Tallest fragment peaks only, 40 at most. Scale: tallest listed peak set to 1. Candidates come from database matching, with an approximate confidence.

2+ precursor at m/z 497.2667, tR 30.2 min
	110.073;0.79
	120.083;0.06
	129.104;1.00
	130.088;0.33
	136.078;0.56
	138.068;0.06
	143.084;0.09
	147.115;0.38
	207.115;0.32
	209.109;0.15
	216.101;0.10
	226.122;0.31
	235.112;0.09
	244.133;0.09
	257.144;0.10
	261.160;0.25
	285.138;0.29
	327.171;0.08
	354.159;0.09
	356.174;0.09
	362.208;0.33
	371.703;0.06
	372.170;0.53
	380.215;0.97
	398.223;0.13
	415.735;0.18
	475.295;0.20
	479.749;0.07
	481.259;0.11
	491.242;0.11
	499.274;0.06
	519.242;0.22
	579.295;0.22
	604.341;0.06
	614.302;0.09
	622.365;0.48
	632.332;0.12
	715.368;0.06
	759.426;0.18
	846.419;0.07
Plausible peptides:
1. YAHFITNK | firm, 99%
PTMs: none; Formula: C47H68N12O12; Monoisotopic mass: 992.5080 Da; Precursor error: +10.9 ppm; Backbone bonds with an ion: 7 of 7
Assigned peaks:
	110.073;0.79 <H immonium>
	120.083;0.06 <F immonium>
	129.104;1.00 <y1-H2O>
	130.088;0.33 <y1-NH3>
	136.078;0.56 <Y immonium>
	138.068;0.06 <?>
	143.084;0.09 <?>
	147.115;0.38 <y1>
	207.115;0.32 <a2>
	209.109;0.15 <?>
	216.101;0.10 <int(TN)>
	226.122;0.31 <?>
	235.112;0.09 <b2>
	244.133;0.09 <y2-NH3>
	257.144;0.10 <int(HF-CO)>
	261.160;0.25 <y2>
	285.138;0.29 <int(HF)>
	327.171;0.08 <?>
	354.159;0.09 <b3-H2O>
	356.174;0.09 <int(AHF)>
	362.208;0.33 <y3>
	371.703;0.06 <y6-NH3++>
	372.170;0.53 <b3>
	380.215;0.97 <y6++>
	398.223;0.13 <int(HFI)>
	415.735;0.18 <y7++>
	475.295;0.20 <y4>
	479.749;0.07 <?>
	481.259;0.11 <?>
	491.242;0.11 <?>
	499.274;0.06 <int(HFIT)>
	519.242;0.22 <b4>
	579.295;0.22 <?>
	604.341;0.06 <?>
	614.302;0.09 <?>
	622.365;0.48 <y5>
	632.332;0.12 <b5>
	715.368;0.06 <b6-H2O>
	759.426;0.18 <y6>
	846.419;0.07 <?>

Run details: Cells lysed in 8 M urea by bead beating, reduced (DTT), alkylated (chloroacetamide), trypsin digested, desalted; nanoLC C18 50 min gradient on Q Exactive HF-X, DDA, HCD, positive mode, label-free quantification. The enzyme used for digestion was trypsin. The peptide ions were fragmented by HCD; the mass spectrometer was Q Exactive HF-X.